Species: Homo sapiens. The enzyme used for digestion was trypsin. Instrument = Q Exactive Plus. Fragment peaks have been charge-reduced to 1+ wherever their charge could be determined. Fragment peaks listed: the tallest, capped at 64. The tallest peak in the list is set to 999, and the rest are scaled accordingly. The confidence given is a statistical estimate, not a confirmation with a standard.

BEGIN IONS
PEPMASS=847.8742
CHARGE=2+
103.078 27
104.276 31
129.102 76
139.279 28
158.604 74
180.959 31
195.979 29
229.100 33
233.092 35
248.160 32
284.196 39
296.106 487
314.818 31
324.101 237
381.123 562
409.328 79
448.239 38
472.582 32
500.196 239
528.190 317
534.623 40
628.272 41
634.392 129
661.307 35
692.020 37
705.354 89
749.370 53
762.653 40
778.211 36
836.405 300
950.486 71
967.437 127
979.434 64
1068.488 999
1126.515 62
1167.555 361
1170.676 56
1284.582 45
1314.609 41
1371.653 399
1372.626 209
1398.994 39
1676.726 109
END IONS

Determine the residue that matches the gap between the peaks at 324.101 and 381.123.
The gap equals 57.022 and corresponds to glycine (G), which has a residue mass of 57.021.

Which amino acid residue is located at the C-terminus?
Lysine (K).

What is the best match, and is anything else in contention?
C[+57.0215]YGFVTMSTAEEATK
Chance of being right: 99%

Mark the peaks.
129.102,y1-H2O
248.160,y2
296.106,a2
324.101,b2
381.123,b3
448.239,y4
500.196,a4
528.190,b4
749.370,y7
836.405,y8
967.437,y9
1068.488,y10
1167.555,y11
1314.609,y12
1371.653,y13